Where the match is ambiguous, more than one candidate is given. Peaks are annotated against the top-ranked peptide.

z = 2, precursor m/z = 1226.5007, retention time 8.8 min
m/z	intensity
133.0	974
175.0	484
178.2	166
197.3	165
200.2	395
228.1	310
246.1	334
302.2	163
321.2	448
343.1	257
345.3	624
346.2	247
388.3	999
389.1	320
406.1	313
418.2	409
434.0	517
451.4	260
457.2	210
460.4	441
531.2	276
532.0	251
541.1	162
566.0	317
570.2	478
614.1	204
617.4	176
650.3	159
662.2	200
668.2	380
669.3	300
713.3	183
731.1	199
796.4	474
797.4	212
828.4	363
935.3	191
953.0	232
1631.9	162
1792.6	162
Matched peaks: 175.0 (y1 +R), 246.1 (y2 +A), 345.3 (y3 +V), 460.4 (y4 +D), 668.2 (y6 +HA), 796.4 (y7 +Q), 1631.9 (y14), 953.0 (y16^2 +LC(cam)), 228.1 (b2 +NL), 388.3 (b3 +C(cam)), 650.3 (y6-H2O), 200.2 (a2), 531.2 (y5 or b4-NH3), 389.1 (b3 13C), 797.4 (y7 13C)
Peptide call: NLC(cam)C(cam)LC(cam)EQMEASC(cam)QHADVAR (high)
Calculated monoisotopic mass: 2450.9858 Da
Bond coverage: 10 of 19
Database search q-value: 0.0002
Observed mass: 2450.987 Da
Stretches of unproven order: N1-L2, L5-C6, E7-C13, H15-A16

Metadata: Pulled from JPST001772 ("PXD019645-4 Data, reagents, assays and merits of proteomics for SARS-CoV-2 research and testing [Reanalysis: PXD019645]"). Protease for the digest: trypsin. Acquisition was done on Orbitrap Fusion Lumos. Low-resolution MS/MS; allow 0.5 m/z on fragment masses.